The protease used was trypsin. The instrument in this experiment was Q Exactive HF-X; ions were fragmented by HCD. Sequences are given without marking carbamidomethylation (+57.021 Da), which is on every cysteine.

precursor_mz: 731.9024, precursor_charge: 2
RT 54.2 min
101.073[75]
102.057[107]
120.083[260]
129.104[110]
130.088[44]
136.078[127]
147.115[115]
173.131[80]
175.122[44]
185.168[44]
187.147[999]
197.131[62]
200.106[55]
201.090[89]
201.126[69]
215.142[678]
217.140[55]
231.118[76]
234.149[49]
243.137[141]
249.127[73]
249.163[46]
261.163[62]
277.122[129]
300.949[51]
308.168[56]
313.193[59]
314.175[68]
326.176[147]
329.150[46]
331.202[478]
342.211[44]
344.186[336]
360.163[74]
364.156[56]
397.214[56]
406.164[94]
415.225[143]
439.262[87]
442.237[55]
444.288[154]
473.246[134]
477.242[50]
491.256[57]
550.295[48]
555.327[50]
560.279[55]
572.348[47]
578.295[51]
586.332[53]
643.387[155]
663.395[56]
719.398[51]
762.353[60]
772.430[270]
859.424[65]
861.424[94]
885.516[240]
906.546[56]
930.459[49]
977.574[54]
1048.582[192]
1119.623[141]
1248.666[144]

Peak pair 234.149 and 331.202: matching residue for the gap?
The step is 97.053; proline (P) has residue mass 97.053 and matches it.

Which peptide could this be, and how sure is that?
{"TLEAYIEAQLPSK": "99%"}

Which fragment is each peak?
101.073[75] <imm(Q)>
102.057[107] <imm(E)>
120.083[260] <none>
129.104[110] <y(1)-H2O>
130.088[44] <y(1)-NH3>
136.078[127] <imm(Y)>
147.115[115] <y(1)>
173.131[80] <none>
175.122[44] <none>
185.168[44] <none>
187.147[999] <a(2)>
197.131[62] <b(2)-H2O>
200.106[55] <int(AQ)>
201.090[89] <int(EA)>
201.126[69] <none>
215.142[678] <b(2)>
217.140[55] <none>
231.118[76] <none>
234.149[49] <y(2)>
243.137[141] <int(LE)>
249.127[73] <none>
249.163[46] <none>
261.163[62] <none>
277.122[129] <none>
300.949[51] <none>
308.168[56] <none>
313.193[59] <y(3)-H2O>
314.175[68] <y(3)-NH3>
326.176[147] <b(3)-H2O>
329.150[46] <int(EAQ)>
331.202[478] <y(3)>
342.211[44] <none>
344.186[336] <b(3)>
360.163[74] <none>
364.156[56] <int(EAY)>
397.214[56] <b(4)-H2O>
406.164[94] <none>
415.225[143] <b(4)>
439.262[87] <none>
442.237[55] <int(IEAQ)>
444.288[154] <y(4)>
473.246[134] <none>
477.242[50] <int(LEAY)>
491.256[57] <none>
550.295[48] <a(5)>
555.327[50] <y(5)-NH3>
560.279[55] <b(5)-H2O>
572.348[47] <y(5)>
578.295[51] <b(5)>
586.332[53] <none>
643.387[155] <y(6)>
663.395[56] <none>
719.398[51] <none>
762.353[60] <none>
772.430[270] <y(7)>
859.424[65] <none>
861.424[94] <none>
885.516[240] <y(8)>
906.546[56] <none>
930.459[49] <none>
977.574[54] <none>
1048.582[192] <y(9)>
1119.623[141] <y(10)>
1248.666[144] <y(11)>

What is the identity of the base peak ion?
m/z 187.147 is labelled a(2), which refers to the first 2 residues (TL), charge 1+, minus CO.

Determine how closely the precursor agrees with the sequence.
A theoretical m/z of 731.8930 puts the error at +12.8 ppm.